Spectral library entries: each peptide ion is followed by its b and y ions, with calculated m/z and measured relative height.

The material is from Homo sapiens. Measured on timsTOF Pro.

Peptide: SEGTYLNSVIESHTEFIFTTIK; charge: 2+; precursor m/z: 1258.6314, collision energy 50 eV
375.151	23	b4
462.292	11	y4
538.214	77	b5
609.361	59	y5
651.298	100	b6
869.513	25	y7
951.442	11	b9
1064.526	10	b10

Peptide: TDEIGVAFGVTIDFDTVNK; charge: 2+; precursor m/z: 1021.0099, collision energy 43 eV
217.082	64	b2
261.156	87	y2
346.124	100	b3
360.224	80	y3
459.209	57	b4
461.272	24	y4
516.230	28	b5
576.299	60	y5
615.298	99	b6
686.336	64	b7
723.367	57	y6
833.404	68	b8
838.394	50	y7
890.425	50	b9
951.478	11	y8
1052.526	52	y9
1090.542	14	b11
1208.616	56	y11
1355.684	41	y12
1426.721	29	y13

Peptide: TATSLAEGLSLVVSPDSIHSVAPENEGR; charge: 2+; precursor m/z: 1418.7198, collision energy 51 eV
361.172	24	b4
475.226	59	y4
545.293	54	b6
701.321	27	y6
731.357	24	b8
772.358	27	y7
844.441	24	b9
931.473	78	b10
958.459	100	y9
1507.714	83	y14
1594.746	51	y15

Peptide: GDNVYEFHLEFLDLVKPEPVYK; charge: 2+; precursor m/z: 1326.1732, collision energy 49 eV
310.176	19	y2
386.167	18	b4
506.297	84	y4
549.230	73	b5
732.393	100	y6
825.341	53	b7
860.488	77	y7
962.400	41	b8
1072.640	28	y9
1447.820	85	y12

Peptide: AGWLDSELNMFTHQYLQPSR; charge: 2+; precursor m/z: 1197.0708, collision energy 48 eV
315.145	78	b3
359.204	59	y3
428.229	94	b4
487.262	39	y4
543.256	78	b5
600.346	20	y5
759.331	100	b7
1028.527	24	y8
1276.643	55	y10
1407.684	80	y11

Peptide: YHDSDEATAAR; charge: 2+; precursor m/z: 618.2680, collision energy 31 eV
301.130	90	b2
416.156	56	b3
418.241	25	y4
489.278	53	y5
503.188	37	b4
618.215	62	b5
618.321	61	y6
733.348	43	y7
818.295	17	b7
820.380	47	y8
935.406	100	y9
990.380	10	b9
1072.465	12	y10

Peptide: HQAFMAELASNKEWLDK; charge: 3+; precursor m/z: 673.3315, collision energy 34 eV
262.140	84	y2
266.125	37	b2
337.162	58	b3
375.224	47	y3
408.179	37	b7++
464.721	7	b8++
466.745	18	y7++
484.230	81	b4
500.239	28	b9++
510.261	97	y8++
545.780	69	y9++
561.303	100	y4
602.322	60	y10++
615.271	87	b5
664.824	45	b12++
666.843	39	y11++
686.308	71	b6
690.346	51	y5
702.362	48	y12++
729.346	37	b13++
767.882	61	y13++
815.350	99	b7
818.441	45	y6
822.385	37	b14++
841.416	52	y14++
876.935	32	y15++
878.927	41	b15++
928.435	37	b8
932.484	9	y7
940.964	7	y16++
999.472	8	b9
1019.516	88	y8
1090.553	42	y9
1200.547	31	b11